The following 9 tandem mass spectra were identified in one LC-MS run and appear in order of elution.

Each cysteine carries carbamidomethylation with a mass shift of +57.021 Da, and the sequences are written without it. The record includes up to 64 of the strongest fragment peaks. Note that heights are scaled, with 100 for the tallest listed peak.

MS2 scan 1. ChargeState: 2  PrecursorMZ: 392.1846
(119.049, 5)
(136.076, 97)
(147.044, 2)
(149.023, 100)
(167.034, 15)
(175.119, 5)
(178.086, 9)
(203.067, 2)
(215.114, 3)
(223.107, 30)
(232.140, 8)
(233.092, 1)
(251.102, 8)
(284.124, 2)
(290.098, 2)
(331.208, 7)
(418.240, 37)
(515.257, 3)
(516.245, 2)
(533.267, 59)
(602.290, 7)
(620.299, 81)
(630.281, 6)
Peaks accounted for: 175.119 -> y1 | 232.140 -> y2 | 331.208 -> y3 | 418.240 -> y4 | 533.267 -> y5 | 620.299 -> y6 | 251.102 -> b2 | 215.114 -> y2-NH3 | 515.257 -> y5-H2O | 516.245 -> y5-NH3 | 602.290 -> y6-H2O | 233.092 -> b2-H2O | 223.107 -> a2 | 203.067 -> internal-SD | 290.098 -> internal-SDS | 136.076 -> imm Y
Peptide matches:
* YSDSVGR	99%

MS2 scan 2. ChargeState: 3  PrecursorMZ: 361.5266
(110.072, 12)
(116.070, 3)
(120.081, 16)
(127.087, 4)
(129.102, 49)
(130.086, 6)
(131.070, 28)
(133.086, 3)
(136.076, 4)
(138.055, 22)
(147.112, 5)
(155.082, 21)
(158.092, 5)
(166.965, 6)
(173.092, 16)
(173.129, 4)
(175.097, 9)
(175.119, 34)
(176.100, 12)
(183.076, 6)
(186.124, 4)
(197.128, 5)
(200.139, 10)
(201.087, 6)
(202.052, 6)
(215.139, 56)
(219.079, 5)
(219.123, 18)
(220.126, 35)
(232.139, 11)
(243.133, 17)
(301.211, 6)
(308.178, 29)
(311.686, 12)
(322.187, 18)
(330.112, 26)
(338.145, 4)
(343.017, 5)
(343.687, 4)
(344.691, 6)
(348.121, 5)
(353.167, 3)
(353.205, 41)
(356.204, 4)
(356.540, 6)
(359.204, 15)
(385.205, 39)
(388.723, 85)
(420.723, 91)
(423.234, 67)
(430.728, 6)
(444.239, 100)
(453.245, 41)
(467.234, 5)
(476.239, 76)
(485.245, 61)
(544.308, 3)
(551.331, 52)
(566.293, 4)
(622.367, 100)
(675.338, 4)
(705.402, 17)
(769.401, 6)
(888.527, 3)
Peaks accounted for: 175.119 -> y1 | 322.187 -> y2 | 423.234 -> y3 | 551.331 -> y4 | 622.367 -> y5 | 311.686 -> y5++ | 769.401 -> y6 | 385.205 -> y6++ | 420.723 -> y7++ | 485.245 -> y8++ | 243.133 -> b2 | 158.092 -> y1-NH3 | 705.402 -> y6-CH4SO | 353.205 -> y6-CH4SO++ | 388.723 -> y7-CH4SO++ | 453.245 -> y8-CH4SO++ | 476.239 -> y8-H2O++ | 215.139 -> a2 | 173.092 -> internal-EA-CO | 183.076 -> internal-EA-H2O | 200.139 -> internal-AK | 201.087 -> internal-EA | 219.079 -> internal-AM[Oxidation] | 330.112 -> internal-EAM[Oxidation]-H2O | 348.121 -> internal-EAM[Oxidation] | 120.081 -> imm F
Peptide matches:
* LEAM[Oxidation]AKTFR	99%

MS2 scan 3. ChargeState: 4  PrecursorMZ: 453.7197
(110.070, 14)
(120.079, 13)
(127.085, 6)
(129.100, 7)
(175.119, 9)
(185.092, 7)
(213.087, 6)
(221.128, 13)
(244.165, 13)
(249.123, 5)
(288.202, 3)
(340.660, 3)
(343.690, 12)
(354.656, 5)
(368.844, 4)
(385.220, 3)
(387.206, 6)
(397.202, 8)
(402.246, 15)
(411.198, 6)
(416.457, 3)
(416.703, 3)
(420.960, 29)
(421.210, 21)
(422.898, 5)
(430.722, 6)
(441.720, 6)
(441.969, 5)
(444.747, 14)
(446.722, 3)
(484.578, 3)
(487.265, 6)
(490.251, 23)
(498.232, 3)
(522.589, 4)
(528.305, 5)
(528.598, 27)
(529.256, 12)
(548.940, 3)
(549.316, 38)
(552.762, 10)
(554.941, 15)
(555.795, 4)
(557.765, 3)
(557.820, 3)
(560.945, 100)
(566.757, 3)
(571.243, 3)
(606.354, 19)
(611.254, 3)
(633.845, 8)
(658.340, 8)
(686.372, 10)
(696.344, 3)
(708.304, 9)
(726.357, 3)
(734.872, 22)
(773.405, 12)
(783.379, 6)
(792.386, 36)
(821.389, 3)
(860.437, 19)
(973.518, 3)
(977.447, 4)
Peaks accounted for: 175.119 -> y1 | 288.202 -> y2 | 402.246 -> y3 | 549.316 -> y4 | 686.372 -> y5 | 343.690 -> y5++ | 773.405 -> y6 | 387.206 -> y6++ | 860.437 -> y7 | 430.722 -> y7++ | 973.518 -> y8 | 487.265 -> y8++ | 555.795 -> y9++ | 633.845 -> y10++ | 422.898 -> y10+++ | 734.872 -> y12++ | 490.251 -> y12+++ | 792.386 -> y13++ | 528.598 -> y13+++ | 560.945 -> y14+++ | 420.960 -> y14++++ | 385.220 -> y3-NH3 | 726.357 -> y12-NH3++ | 783.379 -> y13-H2O++ | 185.092 -> internal-PD-CO | 213.087 -> internal-PD | 571.243 -> internal-PDSDR | 708.304 -> internal-PDSDRH | 110.070 -> imm H | 120.079 -> imm F | 421.210 -> y14++++ isotope
Peptide matches:
* MPDSDRHLSSHFNLR	99%

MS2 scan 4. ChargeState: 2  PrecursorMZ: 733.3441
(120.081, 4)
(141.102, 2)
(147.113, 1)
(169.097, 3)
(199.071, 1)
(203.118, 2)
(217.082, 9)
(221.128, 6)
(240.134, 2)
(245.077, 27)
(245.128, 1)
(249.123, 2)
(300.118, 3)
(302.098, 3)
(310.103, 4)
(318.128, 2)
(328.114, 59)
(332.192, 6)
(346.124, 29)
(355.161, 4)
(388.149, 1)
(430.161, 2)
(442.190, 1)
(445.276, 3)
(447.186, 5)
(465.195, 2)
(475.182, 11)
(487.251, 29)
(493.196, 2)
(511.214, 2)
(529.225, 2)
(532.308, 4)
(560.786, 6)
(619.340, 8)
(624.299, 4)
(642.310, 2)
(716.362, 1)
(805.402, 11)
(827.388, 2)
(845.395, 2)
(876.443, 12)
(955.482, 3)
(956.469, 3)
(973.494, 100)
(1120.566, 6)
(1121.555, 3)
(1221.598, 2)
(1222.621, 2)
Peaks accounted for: 147.113 -> y1 | 332.192 -> y3 | 445.276 -> y4 | 532.308 -> y5 | 619.340 -> y6 | 805.402 -> y8 | 876.443 -> y9 | 973.494 -> y10 | 487.251 -> y10++ | 1120.566 -> y11 | 560.786 -> y11++ | 245.077 -> b2 | 346.124 -> b3 | 493.196 -> b4 | 716.362 -> y7-H2O | 955.482 -> y10-H2O | 956.469 -> y10-NH3 | 328.114 -> b3-H2O | 475.182 -> b4-H2O | 217.082 -> a2 | 318.128 -> a3 | 465.195 -> a4 | 141.102 -> internal-PA-CO | 169.097 -> internal-PA | 221.128 -> internal-TF-CO | 240.134 -> internal-PAA | 245.128 -> internal-FP | 249.123 -> internal-TF | 355.161 -> internal-PAAD | 442.190 -> internal-PAADS | 529.225 -> internal-PAADSS | 120.081 -> imm F
Peptide matches:
* DETFPAADSSIGQK	99%

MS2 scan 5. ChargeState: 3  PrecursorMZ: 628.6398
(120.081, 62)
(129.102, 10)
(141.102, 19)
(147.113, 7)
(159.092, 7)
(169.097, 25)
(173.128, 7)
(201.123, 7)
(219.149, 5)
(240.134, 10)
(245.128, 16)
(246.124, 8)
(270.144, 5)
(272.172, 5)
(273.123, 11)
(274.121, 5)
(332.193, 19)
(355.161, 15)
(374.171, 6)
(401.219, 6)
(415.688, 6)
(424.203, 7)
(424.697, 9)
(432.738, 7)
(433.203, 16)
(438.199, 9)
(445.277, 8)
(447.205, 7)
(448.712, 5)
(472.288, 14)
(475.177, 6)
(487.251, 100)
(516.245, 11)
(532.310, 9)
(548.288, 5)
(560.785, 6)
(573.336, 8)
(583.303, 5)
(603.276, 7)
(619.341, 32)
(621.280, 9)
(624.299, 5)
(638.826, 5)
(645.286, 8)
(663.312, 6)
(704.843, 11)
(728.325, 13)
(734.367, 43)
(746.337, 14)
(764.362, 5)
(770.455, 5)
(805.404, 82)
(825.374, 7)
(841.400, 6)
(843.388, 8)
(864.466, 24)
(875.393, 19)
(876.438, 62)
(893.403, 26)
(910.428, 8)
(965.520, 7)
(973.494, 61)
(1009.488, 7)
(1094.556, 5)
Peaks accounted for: 147.113 -> y1 | 332.193 -> y3 | 445.277 -> y4 | 532.310 -> y5 | 619.341 -> y6 | 734.367 -> y7 | 805.404 -> y8 | 876.438 -> y9 | 973.494 -> y10 | 487.251 -> y10++ | 560.785 -> y11++ | 129.102 -> y1-H2O | 273.123 -> b2-H2O | 401.219 -> b3-H2O | 516.245 -> b4-H2O | 645.286 -> b5-H2O | 746.337 -> b6-H2O | 893.403 -> b7-H2O | 447.205 -> b7-H2O++ | 141.102 -> internal-PA-CO | 169.097 -> internal-PA | 173.128 -> internal-SI-CO | 201.123 -> internal-SI | 240.134 -> internal-PAA | 245.128 -> internal-FP | 355.161 -> internal-PAAD | 120.081 -> imm F
Peptide matches:
* [Acetyl]-TFKDETFPAADSSIGQK	99%

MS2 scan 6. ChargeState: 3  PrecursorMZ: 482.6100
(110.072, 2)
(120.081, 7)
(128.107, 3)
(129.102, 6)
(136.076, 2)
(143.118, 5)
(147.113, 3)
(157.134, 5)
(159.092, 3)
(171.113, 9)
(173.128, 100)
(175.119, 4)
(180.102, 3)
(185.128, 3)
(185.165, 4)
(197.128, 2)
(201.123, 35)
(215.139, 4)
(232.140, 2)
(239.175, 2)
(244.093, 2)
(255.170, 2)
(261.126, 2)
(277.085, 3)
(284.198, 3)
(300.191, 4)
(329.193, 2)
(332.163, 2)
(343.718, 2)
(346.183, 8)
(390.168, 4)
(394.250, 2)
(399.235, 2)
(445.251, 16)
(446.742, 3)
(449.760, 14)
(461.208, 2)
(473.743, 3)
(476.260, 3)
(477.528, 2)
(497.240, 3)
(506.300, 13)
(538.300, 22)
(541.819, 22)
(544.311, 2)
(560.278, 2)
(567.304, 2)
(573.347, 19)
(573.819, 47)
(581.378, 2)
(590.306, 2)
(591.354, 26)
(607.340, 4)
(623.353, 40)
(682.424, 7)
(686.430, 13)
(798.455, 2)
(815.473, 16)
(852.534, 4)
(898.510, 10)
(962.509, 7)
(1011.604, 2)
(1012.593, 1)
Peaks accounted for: 175.119 -> y1 | 232.140 -> y2 | 346.183 -> y3 | 445.251 -> y4 | 573.347 -> y5 | 686.430 -> y6 | 343.718 -> y6++ | 815.473 -> y7 | 962.509 -> y8 | 538.300 -> y9++ | 573.819 -> y10++ | 623.353 -> y11++ | 201.123 -> b2 | 300.191 -> b3 | 399.235 -> y7-H2O++ | 898.510 -> y8-CH4SO | 506.300 -> y9-CH4SO++ | 591.354 -> y11-CH4SO++ | 541.819 -> b10-H2O++ | 173.128 -> a2 | 143.118 -> internal-VA-CO | 157.134 -> internal-AL-CO | 171.113 -> internal-VA | 185.128 -> internal-AL | 261.126 -> internal-LM[Oxidation] | 277.085 -> internal-M[Oxidation]E | 284.198 -> internal-LVA | 332.163 -> internal-ALM[Oxidation] | 390.168 -> internal-LM[Oxidation]E | 461.208 -> internal-ALM[Oxidation]E
Peptide matches:
* SLVALM[Oxidation]ELKVNGR	99%

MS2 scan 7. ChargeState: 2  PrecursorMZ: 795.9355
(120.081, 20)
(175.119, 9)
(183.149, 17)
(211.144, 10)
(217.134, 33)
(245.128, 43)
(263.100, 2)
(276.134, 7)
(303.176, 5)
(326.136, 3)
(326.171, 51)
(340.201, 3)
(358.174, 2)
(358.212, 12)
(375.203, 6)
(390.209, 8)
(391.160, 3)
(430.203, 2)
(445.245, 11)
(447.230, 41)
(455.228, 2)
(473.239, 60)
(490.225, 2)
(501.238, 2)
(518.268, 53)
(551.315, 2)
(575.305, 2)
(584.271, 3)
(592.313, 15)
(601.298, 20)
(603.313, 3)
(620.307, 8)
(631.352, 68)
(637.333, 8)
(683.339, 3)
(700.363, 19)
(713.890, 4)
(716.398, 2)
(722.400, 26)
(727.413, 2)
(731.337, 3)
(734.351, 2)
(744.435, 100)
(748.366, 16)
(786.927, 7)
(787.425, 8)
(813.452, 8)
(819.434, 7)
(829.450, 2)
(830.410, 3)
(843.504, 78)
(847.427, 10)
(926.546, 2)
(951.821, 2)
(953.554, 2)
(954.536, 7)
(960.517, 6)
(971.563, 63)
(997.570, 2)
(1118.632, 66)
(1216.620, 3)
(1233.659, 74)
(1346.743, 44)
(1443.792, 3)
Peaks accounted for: 175.119 -> y1 | 303.176 -> y2 | 390.209 -> y3 | 447.230 -> y4 | 518.268 -> y5 | 631.352 -> y6 | 744.435 -> y7 | 843.504 -> y8 | 971.563 -> y9 | 1118.632 -> y10 | 1233.659 -> y11 | 1346.743 -> y12 | 1443.792 -> y13 | 722.400 -> y13++ | 245.128 -> b2 | 358.212 -> b3 | 473.239 -> b4 | 620.307 -> b5 | 748.366 -> b6 | 847.427 -> b7 | 960.517 -> b8 | 430.203 -> y4-NH3 | 501.238 -> y5-NH3 | 727.413 -> y7-NH3 | 953.554 -> y9-H2O | 954.536 -> y9-NH3 | 1216.620 -> y11-NH3 | 713.890 -> y13-NH3++ | 340.201 -> b3-H2O | 455.228 -> b4-H2O | 731.337 -> b6-NH3 | 830.410 -> b7-NH3 | 217.134 -> a2 | 445.245 -> a4 | 592.313 -> a5 | 819.434 -> a7 | 786.927 -> precursor-H2O++ | 787.425 -> precursor-NH3++ | 183.149 -> internal-PL-CO | 211.144 -> internal-PL | 263.100 -> internal-DF | 276.134 -> internal-FQ | 326.171 -> internal-PLD | 375.203 -> internal-FQV | 391.160 -> internal-DFQ | 601.298 -> internal-PLDFQ | 700.363 -> internal-PLDFQV | 120.081 -> imm F
Peptide matches:
* FPLDFQVILAGSQR	99%

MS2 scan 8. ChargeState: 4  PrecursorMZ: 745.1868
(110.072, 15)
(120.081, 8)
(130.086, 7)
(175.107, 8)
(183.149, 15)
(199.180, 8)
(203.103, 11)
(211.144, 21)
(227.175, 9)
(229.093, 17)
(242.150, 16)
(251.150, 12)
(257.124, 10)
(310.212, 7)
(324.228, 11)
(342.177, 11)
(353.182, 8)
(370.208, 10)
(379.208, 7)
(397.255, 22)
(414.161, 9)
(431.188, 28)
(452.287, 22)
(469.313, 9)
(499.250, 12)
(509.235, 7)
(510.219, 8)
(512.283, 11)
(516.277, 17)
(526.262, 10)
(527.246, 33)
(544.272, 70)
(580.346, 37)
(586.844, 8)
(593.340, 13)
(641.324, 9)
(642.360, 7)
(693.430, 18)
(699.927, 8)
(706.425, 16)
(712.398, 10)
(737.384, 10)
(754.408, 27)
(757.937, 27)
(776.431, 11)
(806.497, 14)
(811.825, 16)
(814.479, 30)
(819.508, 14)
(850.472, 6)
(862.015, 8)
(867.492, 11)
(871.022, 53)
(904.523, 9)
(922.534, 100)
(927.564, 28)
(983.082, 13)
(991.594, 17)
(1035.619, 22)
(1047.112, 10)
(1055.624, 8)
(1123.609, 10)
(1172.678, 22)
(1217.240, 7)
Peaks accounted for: 397.255 -> y3 | 512.283 -> y4 | 712.398 -> y6 | 922.534 -> y8 | 1035.619 -> y9 | 1172.678 -> y10 | 586.844 -> y10++ | 757.937 -> y13++ | 814.479 -> y14++ | 871.022 -> y15++ | 927.564 -> y16++ | 991.594 -> y17++ | 1055.624 -> y18++ | 1217.240 -> y21++ | 811.825 -> y21+++ | 203.103 -> b2 | 431.188 -> b4 | 544.272 -> b5 | 641.324 -> b6 | 754.408 -> b7 | 867.492 -> b8 | 1123.609 -> b10 | 130.086 -> y1-NH3 | 593.340 -> y5-H2O | 904.523 -> y8-H2O | 642.360 -> y11-NH3++ | 862.015 -> y15-H2O++ | 983.082 -> y17-NH3++ | 1047.112 -> y18-NH3++ | 414.161 -> b4-NH3 | 526.262 -> b5-H2O | 527.246 -> b5-NH3 | 737.384 -> b7-NH3 | 850.472 -> b8-NH3 | 175.107 -> a2 | 516.277 -> a5 | 183.149 -> internal-IP-CO | 199.180 -> internal-LL-CO | 211.144 -> internal-IP | 227.175 -> internal-LL | 229.093 -> internal-NN | 242.150 -> internal-LQ | 251.150 -> internal-HL | 257.124 -> internal-QQ | 324.228 -> internal-IPL | 342.177 -> internal-NNI | 370.208 -> internal-LQQ | 379.208 -> internal-LQH | 452.287 -> internal-PLLQ | 580.346 -> internal-PLLQQ | 693.430 -> internal-PLLQQI | 110.072 -> imm H
Peptide matches:
* TTNNIPLLQQILLTLQHLPLTVDHLK via the M+1 peak	90%

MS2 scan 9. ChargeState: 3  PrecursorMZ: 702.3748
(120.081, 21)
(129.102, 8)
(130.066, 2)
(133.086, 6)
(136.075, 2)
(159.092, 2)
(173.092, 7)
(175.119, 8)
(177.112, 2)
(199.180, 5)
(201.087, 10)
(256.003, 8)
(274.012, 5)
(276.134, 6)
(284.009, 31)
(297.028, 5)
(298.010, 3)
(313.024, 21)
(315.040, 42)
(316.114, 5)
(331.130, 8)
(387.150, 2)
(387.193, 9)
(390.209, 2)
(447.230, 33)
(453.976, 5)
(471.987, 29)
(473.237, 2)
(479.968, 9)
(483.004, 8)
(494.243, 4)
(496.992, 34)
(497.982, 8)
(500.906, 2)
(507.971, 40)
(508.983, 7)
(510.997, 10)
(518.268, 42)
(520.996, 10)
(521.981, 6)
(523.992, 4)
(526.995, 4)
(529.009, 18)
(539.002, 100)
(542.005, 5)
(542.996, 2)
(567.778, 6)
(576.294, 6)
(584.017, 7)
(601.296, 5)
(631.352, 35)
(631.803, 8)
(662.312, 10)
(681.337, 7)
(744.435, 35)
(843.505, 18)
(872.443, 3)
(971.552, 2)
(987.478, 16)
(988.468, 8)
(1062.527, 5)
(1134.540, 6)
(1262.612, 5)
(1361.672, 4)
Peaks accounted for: 175.119 -> y1 | 390.209 -> y3 | 447.230 -> y4 | 518.268 -> y5 | 631.352 -> y6 | 744.435 -> y7 | 843.505 -> y8 | 201.087 -> b2 | 316.114 -> b3 | 387.150 -> b4 | 662.312 -> b6 | 872.443 -> b8 | 987.478 -> b9 | 494.243 -> b9++ | 1134.540 -> b10 | 567.778 -> b10++ | 1262.612 -> b11 | 631.803 -> b11++ | 1361.672 -> b12 | 681.337 -> b12++ | 173.092 -> a2 | 473.237 -> internal-FPLD | 601.296 -> internal-PLDFQ | 120.081 -> imm F
Peptide matches:
* AEDAKFPLDFQVILAGSQR	99%

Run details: The biological source of the sample is Homo sapiens. Digestion was done with trypsin. The data were collected using HCD fragmentation.